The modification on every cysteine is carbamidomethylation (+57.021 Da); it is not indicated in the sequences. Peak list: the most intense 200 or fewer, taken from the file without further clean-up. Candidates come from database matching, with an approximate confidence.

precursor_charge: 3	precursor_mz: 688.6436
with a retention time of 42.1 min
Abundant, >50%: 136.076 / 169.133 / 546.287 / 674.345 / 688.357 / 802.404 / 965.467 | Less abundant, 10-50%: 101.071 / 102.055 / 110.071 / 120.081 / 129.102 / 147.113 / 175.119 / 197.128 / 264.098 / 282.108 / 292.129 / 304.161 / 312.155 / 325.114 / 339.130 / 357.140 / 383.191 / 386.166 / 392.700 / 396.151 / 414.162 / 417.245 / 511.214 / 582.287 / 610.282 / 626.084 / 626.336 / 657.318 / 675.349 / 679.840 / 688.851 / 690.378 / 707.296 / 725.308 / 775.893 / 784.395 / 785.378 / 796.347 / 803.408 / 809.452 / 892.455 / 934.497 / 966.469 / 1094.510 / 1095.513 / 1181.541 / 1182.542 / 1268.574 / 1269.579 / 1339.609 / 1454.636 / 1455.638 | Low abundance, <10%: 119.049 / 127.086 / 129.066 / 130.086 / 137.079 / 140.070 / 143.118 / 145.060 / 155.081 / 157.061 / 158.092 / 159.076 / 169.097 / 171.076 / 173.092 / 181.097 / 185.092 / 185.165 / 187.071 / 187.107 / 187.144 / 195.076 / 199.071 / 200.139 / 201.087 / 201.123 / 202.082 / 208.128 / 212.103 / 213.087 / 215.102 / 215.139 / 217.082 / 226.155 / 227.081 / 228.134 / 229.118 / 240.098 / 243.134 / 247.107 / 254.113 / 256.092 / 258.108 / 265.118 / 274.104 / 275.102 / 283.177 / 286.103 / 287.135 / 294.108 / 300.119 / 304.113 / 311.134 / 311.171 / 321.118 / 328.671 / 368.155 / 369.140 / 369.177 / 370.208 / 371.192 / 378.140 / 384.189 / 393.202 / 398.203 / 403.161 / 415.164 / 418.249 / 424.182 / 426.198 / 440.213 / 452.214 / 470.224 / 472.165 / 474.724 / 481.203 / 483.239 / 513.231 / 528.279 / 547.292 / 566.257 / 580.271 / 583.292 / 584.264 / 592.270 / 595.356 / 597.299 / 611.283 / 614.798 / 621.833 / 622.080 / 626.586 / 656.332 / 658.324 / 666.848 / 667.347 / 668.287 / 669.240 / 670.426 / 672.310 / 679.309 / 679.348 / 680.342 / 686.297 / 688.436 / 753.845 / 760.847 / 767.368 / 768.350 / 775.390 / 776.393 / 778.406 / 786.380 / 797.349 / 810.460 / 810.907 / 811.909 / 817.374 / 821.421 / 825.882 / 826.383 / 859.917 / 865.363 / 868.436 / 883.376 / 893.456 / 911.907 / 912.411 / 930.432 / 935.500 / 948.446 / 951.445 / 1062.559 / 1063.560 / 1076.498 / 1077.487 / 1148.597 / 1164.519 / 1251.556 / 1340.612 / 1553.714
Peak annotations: {"101.07": "imm Q", "102.06": "imm E", "127.09": "int. GP-CO", "136.08": "imm Y", "137.08": "imm Y isotope", "145.06": "int. SG", "155.08": "int. GP", "158.09": "y1-NH3", "159.08": "int. AS", "169.13": "int. PV-CO", "175.12": "y1", "185.09": "a2", "187.07": "int. DA", "187.11": "int. VD-CO", "195.08": "b2-H2O", "197.13": "int. PV", "199.07": "int. SE-H2O", "202.08": "int. SGG", "212.10": "int. GGP", "213.09": "b2", "215.10": "int. VD", "215.14": "int. EL-CO", "217.08": "int. SE", "240.10": "int. QE-H2O", "243.13": "int. EL", "256.09": "int. DAS-H2O", "258.11": "int. QE", "274.10": "int. DAS", "282.11": "b3-H2O", "286.10": "int. SSE-H2O", "287.14": "y2-NH3", "292.13": "int. YQ", "300.12": "b3", "304.11": "int. SSE", "304.16": "y2", "311.17": "int. GGPV", "312.16": "int. PVD", "328.67": "y5-H2O++", "339.13": "b4-H2O", "357.14": "b4", "369.18": "int. GPVD", "371.19": "int. QEL", "383.19": "int. PVDA", "386.17": "a5", "392.70": "y6-H2O++", "393.20": "y6-H2O++ isotope", "396.15": "b5-H2O", "414.16": "b5", "415.16": "b5 isotope", "417.25": "y3", "418.25": "y3 isotope", "470.22": "int. PVDAS", "474.72": "y7-NH3++", "483.24": "y7++", "511.21": "b6", "528.28": "y4-H2O", "546.29": "y4", "547.29": "y4 isotope", "582.29": "a7", "583.29": "a7 isotope", "592.27": "b7-H2O", "610.28": "b7", "611.28": "b7 isotope", "656.33": "y5-H2O", "657.32": "y5-NH3", "658.32": "y5-NH3 isotope", "674.35": "y5", "675.35": "y5 isotope", "707.30": "b8-H2O", "725.31": "b8", "768.35": "y13-H2O++", "784.40": "y6-H2O", "785.38": "y6-NH3", "786.38": "y6-NH3 isotope", "796.35": "b9", "797.35": "b9 isotope", "802.40": "y6", "803.41": "y6 isotope", "817.37": "y14-NH3++", "825.88": "y14++", "826.38": "y14++ isotope", "865.36": "b10-H2O", "883.38": "b10", "948.45": "y7-NH3", "965.47": "y7", "966.47": "y7 isotope", "1076.50": "y8-H2O", "1077.49": "y8-NH3", "1094.51": "y8", "1095.51": "y8 isotope", "1164.52": "y9-NH3", "1181.54": "y9", "1182.54": "y9 isotope", "1251.56": "y10-NH3", "1268.57": "y10", "1269.58": "y10 isotope", "1339.61": "y11", "1340.61": "y11 isotope", "1454.64": "y12", "1455.64": "y12 isotope", "1553.71": "y13"}
What it could be:
1. [Gln->pyro-Glu]-QTSGGPVDASSEYQQELER, 0.99
Mods: cyclisation to pyroglutamate on the N-terminus; Calculated mass: 2062.9080 Da; Intensity explained: 67%; Protein: ATP synthase peripheral stalk subunit F6, mitochondrial (ATP5PF, P18859); Protein positions: 55-73; Taxon: Homo sapiens; Order not fixed by the main ion series: Q1-T2

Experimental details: Source species: Homo sapiens. Experimental condition: material: right atrium biopsy; clinical group: mitral valve regurgitation; fraction: 11. Enzyme used for proteolysis: trypsin. The instrument in this experiment was Q Exactive; ions were fragmented by HCD.